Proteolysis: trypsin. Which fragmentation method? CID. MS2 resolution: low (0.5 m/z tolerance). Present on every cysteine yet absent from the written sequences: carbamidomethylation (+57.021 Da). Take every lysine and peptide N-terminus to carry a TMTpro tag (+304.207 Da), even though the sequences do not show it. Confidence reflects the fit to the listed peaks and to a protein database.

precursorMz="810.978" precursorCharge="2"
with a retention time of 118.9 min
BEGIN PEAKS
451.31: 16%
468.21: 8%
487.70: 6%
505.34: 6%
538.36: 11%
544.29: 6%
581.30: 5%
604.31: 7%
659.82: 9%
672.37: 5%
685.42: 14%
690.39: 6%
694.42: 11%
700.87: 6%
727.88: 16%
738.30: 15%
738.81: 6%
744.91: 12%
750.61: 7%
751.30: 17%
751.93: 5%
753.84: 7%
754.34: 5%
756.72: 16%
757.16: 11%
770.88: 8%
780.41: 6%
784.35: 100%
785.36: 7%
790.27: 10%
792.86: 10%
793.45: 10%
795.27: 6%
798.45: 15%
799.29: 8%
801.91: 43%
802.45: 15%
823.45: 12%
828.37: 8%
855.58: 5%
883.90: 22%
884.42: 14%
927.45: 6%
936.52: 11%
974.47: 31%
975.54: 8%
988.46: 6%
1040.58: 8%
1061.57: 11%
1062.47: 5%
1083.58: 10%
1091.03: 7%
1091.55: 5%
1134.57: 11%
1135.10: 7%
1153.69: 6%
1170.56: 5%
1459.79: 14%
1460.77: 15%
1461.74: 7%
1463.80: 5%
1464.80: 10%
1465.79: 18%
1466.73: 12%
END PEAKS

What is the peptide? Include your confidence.
1. ILYELSM[Oxidation]K (98%)

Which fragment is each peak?
451.31 is y1, 581.30 is y2-NH3, 685.42 is y3, 694.42 is b3, 780.41 is y4-H2O, 798.45 is y4, 799.29 is y4 isotope, 801.91 is prec-H2O++, 823.45 is b4, 927.45 is y5, 936.52 is b5, 1170.56 is b7